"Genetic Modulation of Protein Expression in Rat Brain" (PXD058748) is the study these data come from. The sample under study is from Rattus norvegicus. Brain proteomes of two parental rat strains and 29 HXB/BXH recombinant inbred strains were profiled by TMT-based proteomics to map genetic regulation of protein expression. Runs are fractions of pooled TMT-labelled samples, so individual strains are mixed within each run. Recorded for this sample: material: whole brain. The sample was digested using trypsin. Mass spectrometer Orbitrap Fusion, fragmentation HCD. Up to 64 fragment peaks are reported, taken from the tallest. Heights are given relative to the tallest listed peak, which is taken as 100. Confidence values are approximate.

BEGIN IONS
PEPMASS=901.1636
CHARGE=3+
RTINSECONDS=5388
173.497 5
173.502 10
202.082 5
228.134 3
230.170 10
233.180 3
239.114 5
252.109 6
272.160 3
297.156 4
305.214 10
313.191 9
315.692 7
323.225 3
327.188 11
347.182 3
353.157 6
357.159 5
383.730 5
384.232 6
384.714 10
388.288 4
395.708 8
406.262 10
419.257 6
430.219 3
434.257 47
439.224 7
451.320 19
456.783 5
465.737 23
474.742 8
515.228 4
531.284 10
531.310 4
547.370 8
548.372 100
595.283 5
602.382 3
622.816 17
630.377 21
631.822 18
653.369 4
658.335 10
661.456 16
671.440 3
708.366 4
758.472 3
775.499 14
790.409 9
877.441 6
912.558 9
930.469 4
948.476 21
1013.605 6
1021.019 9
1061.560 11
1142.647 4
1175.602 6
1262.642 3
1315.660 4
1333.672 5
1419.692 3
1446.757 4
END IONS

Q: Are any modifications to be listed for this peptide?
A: Yes; a TMTpro tag on the N-terminus, carbamidomethylation on C4 and a TMTpro tag on K19.

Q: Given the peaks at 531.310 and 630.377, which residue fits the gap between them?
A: Delta = 99.067; match: valine (V) (residue mass 99.068).

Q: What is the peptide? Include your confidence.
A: [TMTpro]-EPVC[Carbamidomethyl]SALNSAILETHNLPK[TMTpro]
Probability correct: 99%
Could also be: none close

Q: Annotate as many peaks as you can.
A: internal NS = 202.08 | internal LN = 228.13 | internal TH = 239.11 | internal HN = 252.11 | internal SAL = 272.16 | whole tag = 305.21 | internal THN = 353.16 | internal PVC[Carbamidomethyl] = 357.16 | a1 = 406.26 | b1 = 434.26 | y1 = 451.32 | y5^2 = 456.78 | internal PVC[Carbamidomethyl]SA = 515.23 | b2 = 531.31 | y2 = 548.37 | a3 = 602.38 | b3 = 630.38 | y3 = 661.46 | y4-NH3 = 758.47 | y4 = 775.50 | b4 = 790.41 | b5 = 877.44 | y5 = 912.56 | b6-H2O = 930.47 | b6 = 948.48 | y6 = 1013.61 | b16^2 = 1021.02 | b7 = 1061.56 | y7 = 1142.65 | b8 = 1175.60 | b9 = 1262.64 | b10-H2O = 1315.66 | b10 = 1333.67 | b11 = 1446.76